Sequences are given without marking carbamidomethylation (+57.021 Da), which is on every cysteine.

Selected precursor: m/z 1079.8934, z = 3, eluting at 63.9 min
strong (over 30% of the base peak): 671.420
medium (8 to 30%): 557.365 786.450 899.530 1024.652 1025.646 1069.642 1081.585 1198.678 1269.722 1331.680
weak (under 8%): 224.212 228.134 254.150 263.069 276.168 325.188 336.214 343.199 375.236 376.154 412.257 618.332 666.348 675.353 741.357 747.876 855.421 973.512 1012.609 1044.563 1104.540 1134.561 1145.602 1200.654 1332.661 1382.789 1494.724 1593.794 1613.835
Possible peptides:
  NLPVGHGLNAATGEYVDM[Oxidation]IAEGIIDPAKVTR (99%)
PTMs: oxidation on M18
Precursor error: +2.6 ppm
Taxon: Streptomyces peucetius
Residues the ladder does not order: N1-L2, V4-H6, L8-A10, G13-E14, D17-M18, A27-K28, T30-R31
Fragment matches: 671.420 y6, 1069.642 y10, 1269.722 y12, 899.530 y8, 1198.678 y11, 786.450 y7, 1331.680 b14, 1044.563 b11, 263.069 internal-DM[Oxidation], 1332.661 b26^2, 1104.540 b22-H2O^2, 336.214 y6^2, 375.236 y3, 1494.724 b15, 973.512 b10, 1382.789 y13, 1593.794 b16, 325.188 b3, 1012.609 y9, 618.332 b6, 276.168 y2, 228.134 b2, 675.353 b7, 376.154 internal-DM[Oxidation]I, 1145.602 b12, 747.876 b15^2, 254.150 internal-PVG, 666.348 b14^2

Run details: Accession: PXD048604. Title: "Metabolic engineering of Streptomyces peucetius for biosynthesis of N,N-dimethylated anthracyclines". This one is from Streptomyces peucetius subsp. caesius. Proteolytic enzyme: trypsin. The mass spectrometer used was Q Exactive HF, with HCD as the fragmentation method.